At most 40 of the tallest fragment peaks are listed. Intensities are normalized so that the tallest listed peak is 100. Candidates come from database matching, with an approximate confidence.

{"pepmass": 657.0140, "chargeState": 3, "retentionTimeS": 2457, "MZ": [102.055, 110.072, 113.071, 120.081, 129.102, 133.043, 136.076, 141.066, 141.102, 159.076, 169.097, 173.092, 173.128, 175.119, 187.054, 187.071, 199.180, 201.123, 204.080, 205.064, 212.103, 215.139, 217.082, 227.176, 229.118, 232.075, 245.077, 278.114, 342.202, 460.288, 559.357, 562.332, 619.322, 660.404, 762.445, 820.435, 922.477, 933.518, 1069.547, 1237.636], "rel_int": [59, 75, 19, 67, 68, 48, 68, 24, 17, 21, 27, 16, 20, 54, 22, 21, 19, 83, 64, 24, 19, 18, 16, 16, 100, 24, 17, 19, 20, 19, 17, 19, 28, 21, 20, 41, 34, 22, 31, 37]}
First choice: VELLYNPAFC(+57.02)SLATSKR (99%)
Formula: C88H141N23O26S | Calculated mass: 1968.0139 Da | Share of listed intensity explained: 59% | Bonds covered: 8 of 16 | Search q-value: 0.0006 | Protein: Complement C3 (C3, A0A9L0RG95) | Position in protein: 937-953 | Order not shown by the fragments: V1-E2, L4-N6, P7-A8, S11-L12, A13-K16
Identified fragments: 229.118 -> b2 | 201.123 -> a2 | 136.076 -> Imm-Y | 120.081 -> Imm-F | 102.055 -> Imm-E | 175.119 -> y1 | 133.043 -> Imm-C(cam) | 1237.636 -> y11 | 922.477 -> y8 | 1069.547 -> y9 | 619.322 -> y11 2+ | 169.097 -> internal-PA | 762.445 -> y7 | 342.202 -> b3 | 212.103 -> internal-NP | 199.180 -> internal-LL-CO | 278.114 -> internal-YN | 562.332 -> y5 | 141.102 -> internal-PA-CO | 227.176 -> internal-LL | 173.092 -> internal-AT

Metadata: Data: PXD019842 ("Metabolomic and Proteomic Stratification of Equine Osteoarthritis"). The sample derives from Equus caballus. Sample details: material: synovial fluid; extract: native (no depletion). Cleaved with trypsin. Acquisition was done on Q Exactive.